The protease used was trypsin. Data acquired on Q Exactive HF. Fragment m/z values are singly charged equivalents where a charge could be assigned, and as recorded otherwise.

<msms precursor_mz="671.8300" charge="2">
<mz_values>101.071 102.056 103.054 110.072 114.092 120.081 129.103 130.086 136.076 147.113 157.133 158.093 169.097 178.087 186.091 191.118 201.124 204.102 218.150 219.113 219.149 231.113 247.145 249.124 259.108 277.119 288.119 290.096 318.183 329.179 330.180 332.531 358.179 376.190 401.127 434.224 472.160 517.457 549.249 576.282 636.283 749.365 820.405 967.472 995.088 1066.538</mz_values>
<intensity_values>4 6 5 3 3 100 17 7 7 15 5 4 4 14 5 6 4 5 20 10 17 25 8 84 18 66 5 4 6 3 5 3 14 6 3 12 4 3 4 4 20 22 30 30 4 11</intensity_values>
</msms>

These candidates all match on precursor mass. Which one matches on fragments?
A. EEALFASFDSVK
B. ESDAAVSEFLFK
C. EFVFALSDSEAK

C, sequence EFVFALSDSEAK. Counting the matched b and y ions gives 1 for A, 1 for B and 11 for C.

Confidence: very strong, 99%
Matched peaks:
  147.113 y1
  218.150 y2
  434.224 y4
  549.249 y5
  636.283 y6
  749.365 y7
  820.405 y8
  967.472 y9
  1066.538 y10
  277.119 b2
  376.190 b3
  129.103 y1-H2O
  130.086 y1-NH3
  201.124 y2-NH3
  329.179 y3-H2O
  259.108 b2-H2O
  358.179 b3-H2O
  576.282 b5-H2O
  102.056 a1
  249.124 a2
  191.118 int FA-CO
  219.113 int FA
  219.149 int FV-CO
  247.145 int FV
  288.119 int SEA
  290.096 int SDS
  318.183 int VFA
  120.081 imm F